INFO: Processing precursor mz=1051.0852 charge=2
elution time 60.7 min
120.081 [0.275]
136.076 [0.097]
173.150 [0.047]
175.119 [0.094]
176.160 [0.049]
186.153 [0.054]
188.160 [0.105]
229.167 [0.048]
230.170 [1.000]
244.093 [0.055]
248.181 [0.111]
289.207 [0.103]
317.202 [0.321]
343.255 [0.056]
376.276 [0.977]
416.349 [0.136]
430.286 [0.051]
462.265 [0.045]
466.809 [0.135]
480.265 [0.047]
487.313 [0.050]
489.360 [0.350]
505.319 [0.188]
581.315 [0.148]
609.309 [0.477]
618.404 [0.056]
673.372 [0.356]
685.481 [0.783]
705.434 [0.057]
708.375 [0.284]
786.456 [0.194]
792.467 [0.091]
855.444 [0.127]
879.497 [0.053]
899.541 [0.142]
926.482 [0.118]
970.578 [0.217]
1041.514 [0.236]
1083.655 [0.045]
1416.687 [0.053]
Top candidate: [+229.1629]-SYEVFADLFDPVIK[+229.1629]
Reliability: 99%
PTMs: a TMT 6/10/11-plex tag on the N-terminus and a TMT 6/10/11-plex tag on K14; Chemical formula: C95[13C]8H155N17[15N]2O27; Monoisotopic mass: 2100.1549 Da; Explained intensity: 69%; Bonds covered: 10 of 13; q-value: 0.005; Source protein: Creatine kinase S-type, mitochondrial (Ckmt2, Q6P8J7); Measured neutral mass: 2100.156 Da; Peptide ends: one end was not made by the enzyme
Labelled peaks: 376.28 = y1, 489.36 = y2, 685.48 = y4, 317.20 = b1, 480.27 = b2, 609.31 = b3, 708.38 = b4, 855.44 = b5, 926.48 = b6, 1041.51 = b7, 1416.69 = b10, 289.21 = a1, 581.32 = a3, 120.08 = imm(F), 136.08 = imm(Y), 230.17 = whole tag

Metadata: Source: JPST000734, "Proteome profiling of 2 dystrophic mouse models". Species sampled: Mus musculus. Experimental condition: strain: C57BL/6 background; material: tibialis anterior muscle; health: mixed: healthy and Duchenne muscular dystrophy models; multiplexed genotypes: wild type, mdx, mdx52 (3 mice each); fraction: IEF fraction 22. The enzyme used for digestion was trypsin. Fragmentation was carried out by HCD, with Q Exactive as the instrument.